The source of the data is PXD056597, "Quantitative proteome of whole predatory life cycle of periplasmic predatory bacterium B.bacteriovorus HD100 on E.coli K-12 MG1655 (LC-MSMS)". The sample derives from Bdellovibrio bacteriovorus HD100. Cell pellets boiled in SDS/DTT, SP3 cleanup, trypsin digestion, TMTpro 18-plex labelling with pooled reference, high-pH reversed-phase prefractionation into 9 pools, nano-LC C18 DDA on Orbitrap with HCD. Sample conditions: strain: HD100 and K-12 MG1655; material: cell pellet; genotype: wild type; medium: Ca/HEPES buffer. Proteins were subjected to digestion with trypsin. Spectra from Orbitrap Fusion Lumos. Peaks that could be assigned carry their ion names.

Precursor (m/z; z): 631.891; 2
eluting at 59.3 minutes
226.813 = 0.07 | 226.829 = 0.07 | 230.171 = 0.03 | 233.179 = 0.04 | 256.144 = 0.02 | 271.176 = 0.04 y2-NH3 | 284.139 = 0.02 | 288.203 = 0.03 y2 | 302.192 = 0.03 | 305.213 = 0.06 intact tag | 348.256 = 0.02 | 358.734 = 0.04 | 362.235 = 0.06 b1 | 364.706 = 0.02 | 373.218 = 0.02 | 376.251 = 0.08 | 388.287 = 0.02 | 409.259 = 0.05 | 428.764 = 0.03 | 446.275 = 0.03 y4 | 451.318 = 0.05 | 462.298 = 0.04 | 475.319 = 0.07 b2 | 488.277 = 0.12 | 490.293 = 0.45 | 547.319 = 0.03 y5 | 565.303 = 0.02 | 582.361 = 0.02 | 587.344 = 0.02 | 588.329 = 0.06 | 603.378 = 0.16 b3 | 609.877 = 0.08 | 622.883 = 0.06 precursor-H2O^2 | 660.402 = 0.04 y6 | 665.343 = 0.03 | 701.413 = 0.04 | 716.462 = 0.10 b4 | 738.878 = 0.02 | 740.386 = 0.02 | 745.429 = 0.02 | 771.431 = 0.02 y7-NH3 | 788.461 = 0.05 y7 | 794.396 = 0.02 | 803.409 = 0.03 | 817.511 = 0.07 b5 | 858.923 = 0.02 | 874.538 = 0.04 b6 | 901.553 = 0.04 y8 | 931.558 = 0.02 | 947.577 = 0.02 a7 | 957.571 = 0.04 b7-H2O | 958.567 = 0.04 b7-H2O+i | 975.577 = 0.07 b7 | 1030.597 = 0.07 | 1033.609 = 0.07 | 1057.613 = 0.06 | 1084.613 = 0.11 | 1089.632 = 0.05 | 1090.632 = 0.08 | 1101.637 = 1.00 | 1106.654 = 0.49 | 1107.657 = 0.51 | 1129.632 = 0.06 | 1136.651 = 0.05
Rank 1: (tmtpro)-GIQLTGTIR
Confidence: firm
Modified residues: a TMTpro tag on the N-terminus; Molecular formula: C49[13C]7H100N14[15N]2O16; Calculated mass: 1261.7679 Da; Intensity explained: 20%; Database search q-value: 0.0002; From protein: D-Ala-D-Ala carboxypeptidase 3 (S13) family (dacB, Q6MIC0); Species: Bdellovibrio bacteriovorus